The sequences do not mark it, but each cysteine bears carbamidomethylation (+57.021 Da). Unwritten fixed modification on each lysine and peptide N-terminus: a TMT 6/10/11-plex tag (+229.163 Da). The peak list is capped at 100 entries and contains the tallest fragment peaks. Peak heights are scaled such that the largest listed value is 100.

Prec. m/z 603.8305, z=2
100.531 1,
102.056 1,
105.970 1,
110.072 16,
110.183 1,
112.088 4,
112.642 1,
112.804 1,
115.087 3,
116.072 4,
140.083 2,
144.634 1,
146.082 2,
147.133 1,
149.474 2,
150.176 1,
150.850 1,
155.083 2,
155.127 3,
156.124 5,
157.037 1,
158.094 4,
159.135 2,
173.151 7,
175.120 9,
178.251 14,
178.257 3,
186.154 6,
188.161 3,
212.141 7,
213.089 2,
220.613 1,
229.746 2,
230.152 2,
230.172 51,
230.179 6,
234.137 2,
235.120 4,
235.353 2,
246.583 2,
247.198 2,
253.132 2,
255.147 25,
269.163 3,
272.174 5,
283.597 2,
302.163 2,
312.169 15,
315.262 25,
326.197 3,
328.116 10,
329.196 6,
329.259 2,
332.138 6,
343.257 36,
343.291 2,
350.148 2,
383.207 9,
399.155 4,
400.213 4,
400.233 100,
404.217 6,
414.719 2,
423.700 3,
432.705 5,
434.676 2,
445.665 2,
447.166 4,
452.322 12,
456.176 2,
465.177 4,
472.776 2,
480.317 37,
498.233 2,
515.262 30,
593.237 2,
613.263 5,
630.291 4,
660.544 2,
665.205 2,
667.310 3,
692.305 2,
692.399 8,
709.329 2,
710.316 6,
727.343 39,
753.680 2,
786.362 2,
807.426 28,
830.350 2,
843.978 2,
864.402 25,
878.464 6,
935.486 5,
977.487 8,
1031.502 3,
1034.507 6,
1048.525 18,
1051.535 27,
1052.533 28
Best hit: IHPDDAGPR
Reliability: 99%
Also possible: -
Modified residues: only the fixed ones; Source protein: Molybdopterin oxidoreductase (Dhaf_3471, B8FQ28); Position in protein: 696-704; Measured neutral mass: 1205.646 Da
Labelled peaks: immonium H 110.072; immonium R-NH3 112.088; int(GP) 155.083; y1-NH3 158.094; y1 175.120; int(PD) 213.089; intact tag 230.172; int(HP) 235.120; y2-NH3 255.147; y2 272.174; y3-NH3 312.169; a1 315.262; int(PDD) 328.116; y3 329.196; b1 343.257; int(HPD) 350.148; y4-NH3 383.207; int(PDDA) 399.155; y4 400.233; b5++ 404.217; y8-H2O++ 423.700; y8++ 432.705; a2 452.322; int(PDDAG) 456.176; int(HPDD) 465.177; b2 480.317; y5-NH3 498.233; y5 515.262; y6-NH3 613.263; y6 630.291; b4 692.399; y7-H2O 709.329; y7-NH3 710.316; y7 727.343; b5 807.426; y8 864.402; b6 878.464; b7 935.486

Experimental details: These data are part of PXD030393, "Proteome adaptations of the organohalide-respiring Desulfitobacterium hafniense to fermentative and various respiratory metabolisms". Material from Desulfitobacterium hafniense DCB-2 was analysed. Sample conditions: strain: DCB-2; material: cells; extract: OFF-Gel peptide fraction; fraction: 04. Proteins were cut into peptides with trypsin. MS/MS on Orbitrap Fusion Lumos, fragmentation by HCD.